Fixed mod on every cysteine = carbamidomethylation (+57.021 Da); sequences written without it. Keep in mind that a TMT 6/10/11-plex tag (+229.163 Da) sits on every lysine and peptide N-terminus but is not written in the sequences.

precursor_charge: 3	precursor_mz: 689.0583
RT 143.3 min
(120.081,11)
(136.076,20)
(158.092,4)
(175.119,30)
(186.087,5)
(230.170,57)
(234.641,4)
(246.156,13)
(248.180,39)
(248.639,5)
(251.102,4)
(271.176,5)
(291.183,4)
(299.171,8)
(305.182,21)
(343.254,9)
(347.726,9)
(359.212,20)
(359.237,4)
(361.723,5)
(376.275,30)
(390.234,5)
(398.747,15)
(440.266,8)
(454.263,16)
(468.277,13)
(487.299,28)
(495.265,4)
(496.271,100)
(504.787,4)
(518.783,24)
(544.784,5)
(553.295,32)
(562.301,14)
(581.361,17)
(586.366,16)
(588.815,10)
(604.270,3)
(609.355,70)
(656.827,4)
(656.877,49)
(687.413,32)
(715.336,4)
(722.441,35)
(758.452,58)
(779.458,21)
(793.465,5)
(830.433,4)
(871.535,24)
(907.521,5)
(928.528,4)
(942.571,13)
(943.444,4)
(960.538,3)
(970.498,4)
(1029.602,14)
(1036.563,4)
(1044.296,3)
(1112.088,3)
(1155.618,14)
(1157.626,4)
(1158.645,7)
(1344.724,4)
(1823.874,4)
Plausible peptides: {"EHIIGQESAIATVGAAIR": 0.99}
Modifications: only the fixed ones | Molecular formula: C87[13C]4H154N25[15N]O28 | Monoisotopic mass: 2064.1530 Da | Protein match: Mitochondrial disaggregase (CLPB, Q9H078) | Organism: Homo sapiens | Neutral mass: 2064.153 Da | Order not fixed by the main ion series: G14-A15, A16-I17
Peak identities:
y1 175.119
y3 359.237
y5 487.299
y6 586.366
y7 687.413
y8 758.452
y9 871.535
y10 942.571
y11 1029.602
y12 1158.645
b1 359.212
b2 496.271
b2^2 248.639
b3 609.355
b3^2 305.182
b4 722.441
b4^2 361.723
b5 779.458
b5^2 390.234
b6 907.521
b6^2 454.263
b7 1036.563
b7^2 518.783
b8^2 562.301
y1-17 158.092
y2-17 271.176
b8-18^2 553.295
b9-18^2 588.815
a2 468.277
a3 581.361
int. GQ 186.087
int. IGQ 299.171
whole tag 230.170

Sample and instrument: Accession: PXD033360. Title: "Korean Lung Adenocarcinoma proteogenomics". The sample was taken from Homo sapiens. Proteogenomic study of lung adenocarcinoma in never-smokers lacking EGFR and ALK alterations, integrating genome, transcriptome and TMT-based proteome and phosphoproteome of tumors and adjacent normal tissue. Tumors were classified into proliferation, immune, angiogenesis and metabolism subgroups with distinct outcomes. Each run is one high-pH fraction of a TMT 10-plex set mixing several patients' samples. Sample details: material: lung tissue; clinical group: never-smoker lung adenocarcinoma without EGFR or ALK alteration; extract: tryptic peptides, high-pH reversed-phase fraction, global proteome; fraction: 14. The digestion used trypsin. Instrument and fragmentation method: Q Exactive, HCD.